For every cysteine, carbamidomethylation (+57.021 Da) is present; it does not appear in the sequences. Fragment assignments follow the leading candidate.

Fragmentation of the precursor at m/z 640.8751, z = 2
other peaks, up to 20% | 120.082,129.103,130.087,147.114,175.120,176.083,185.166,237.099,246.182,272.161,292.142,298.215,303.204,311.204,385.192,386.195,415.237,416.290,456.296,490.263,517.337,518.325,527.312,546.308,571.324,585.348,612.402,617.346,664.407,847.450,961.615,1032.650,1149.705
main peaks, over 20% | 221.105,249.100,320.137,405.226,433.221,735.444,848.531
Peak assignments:
y1 +K 147.114
y2 +V 246.182
y3 +G 303.204
y4 +L 416.290
y5 +T 517.337
y6 +F 664.407
y7 +A 735.444
y8 +L 848.531
y9 +L 961.615
y10 +A 1032.650
b2 +(pyro)-EH 249.100
b3 +A 320.137
b4 +L 433.221
b5 +L 546.308
b6 +A 617.346
y1-18 129.103
y1-17 130.087
b8-18 847.450
a2 221.105
a3 292.142
a4 405.226
int TLG 272.161
int ALL 298.215
Imm-F 120.082
Best candidate: (pyro)-EHALLAFTLGVK, more likely than not, 75%
Observed mass: 1279.736 Da

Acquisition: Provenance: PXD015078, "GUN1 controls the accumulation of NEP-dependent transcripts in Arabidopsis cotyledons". Sample source (organism): Arabidopsis thaliana. Sample details: strain: Col-0; genotype: wild type; material: seedlings (cotyledons); treatment: lincomycin; time: 6 days after sowing; extract: soluble protein fraction. Cleavage enzyme: trypsin. For these measurements the instrument was Q Exactive.